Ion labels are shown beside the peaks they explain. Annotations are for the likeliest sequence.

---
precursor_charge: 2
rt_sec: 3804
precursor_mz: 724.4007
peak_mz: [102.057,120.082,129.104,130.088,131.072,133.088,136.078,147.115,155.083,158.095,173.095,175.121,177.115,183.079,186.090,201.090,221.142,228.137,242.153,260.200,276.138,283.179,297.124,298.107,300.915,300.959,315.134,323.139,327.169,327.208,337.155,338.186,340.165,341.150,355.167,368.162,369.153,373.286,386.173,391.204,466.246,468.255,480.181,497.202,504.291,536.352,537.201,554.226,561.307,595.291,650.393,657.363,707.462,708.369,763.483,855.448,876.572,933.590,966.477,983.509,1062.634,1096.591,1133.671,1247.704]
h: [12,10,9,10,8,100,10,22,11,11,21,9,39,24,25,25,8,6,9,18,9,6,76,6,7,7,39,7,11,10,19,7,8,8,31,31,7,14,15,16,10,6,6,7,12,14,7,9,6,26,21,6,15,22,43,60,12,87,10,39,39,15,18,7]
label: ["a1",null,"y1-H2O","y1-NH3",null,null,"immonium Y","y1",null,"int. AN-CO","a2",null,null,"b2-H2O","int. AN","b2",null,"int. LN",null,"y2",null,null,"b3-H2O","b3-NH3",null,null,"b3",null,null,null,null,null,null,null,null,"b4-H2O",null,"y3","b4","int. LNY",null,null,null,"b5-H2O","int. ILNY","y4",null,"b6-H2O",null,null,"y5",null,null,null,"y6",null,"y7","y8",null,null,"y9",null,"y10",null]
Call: EANAEGILNYLLK - 0.99
Modified residues: none
Molecular formula: C65H106N16O21
Calculated mass: 1446.7718 Da
Explained intensity: 53%
Bonds covered: 11 of 12
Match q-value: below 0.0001
Organism: Carnobacterium divergens
Neutral mass: 1446.787 Da

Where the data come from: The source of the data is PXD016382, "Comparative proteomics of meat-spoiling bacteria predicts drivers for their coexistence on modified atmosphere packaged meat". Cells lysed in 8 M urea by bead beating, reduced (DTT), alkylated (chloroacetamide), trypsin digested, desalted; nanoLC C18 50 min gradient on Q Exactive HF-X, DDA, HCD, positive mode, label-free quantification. Conditions of this sample: material: bacterial cells; medium: meat simulation medium; time: exponential growth phase. Proteins were cut into peptides with trypsin. Fragmentation: HCD; instrument: Q Exactive HF-X.